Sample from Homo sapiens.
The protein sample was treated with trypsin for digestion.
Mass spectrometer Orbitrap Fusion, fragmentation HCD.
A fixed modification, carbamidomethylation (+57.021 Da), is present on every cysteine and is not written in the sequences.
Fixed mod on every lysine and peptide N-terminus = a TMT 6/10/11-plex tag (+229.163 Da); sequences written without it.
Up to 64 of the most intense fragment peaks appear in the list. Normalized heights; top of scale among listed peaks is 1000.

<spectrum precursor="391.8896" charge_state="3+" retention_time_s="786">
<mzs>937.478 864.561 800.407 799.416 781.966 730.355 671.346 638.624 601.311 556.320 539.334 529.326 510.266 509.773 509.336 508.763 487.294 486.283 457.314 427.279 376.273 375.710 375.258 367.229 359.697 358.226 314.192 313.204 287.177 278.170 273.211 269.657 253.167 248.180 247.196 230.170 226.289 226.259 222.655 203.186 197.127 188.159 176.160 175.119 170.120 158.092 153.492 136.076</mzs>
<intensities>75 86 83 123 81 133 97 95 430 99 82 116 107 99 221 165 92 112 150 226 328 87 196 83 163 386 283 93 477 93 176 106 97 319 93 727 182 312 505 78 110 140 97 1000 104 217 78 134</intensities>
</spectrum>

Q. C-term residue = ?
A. Arginine, written R.

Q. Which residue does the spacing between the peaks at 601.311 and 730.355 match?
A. The step is 129.044; glutamate (E) has residue mass 129.043 and matches it.

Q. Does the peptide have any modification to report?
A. None.

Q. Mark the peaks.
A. 175.119 is y1 +R | 222.655 is y3²⁺ +IR | 287.177 is y4²⁺ +E | 358.226 is b1 +Q | 486.283 is b2 +Q | 601.311 is b3 +D | 730.355 is b4 +E | 158.092 is y1-NH3 | 314.192 is y2-NH3 | 427.279 is y3-NH3 | 556.320 is y4-NH3 | 278.170 is y4-H2O²⁺ | 671.346 is y5-NH3 | 230.170 is tag ion

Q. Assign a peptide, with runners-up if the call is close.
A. QQDEIRR
Chance of being right: 98%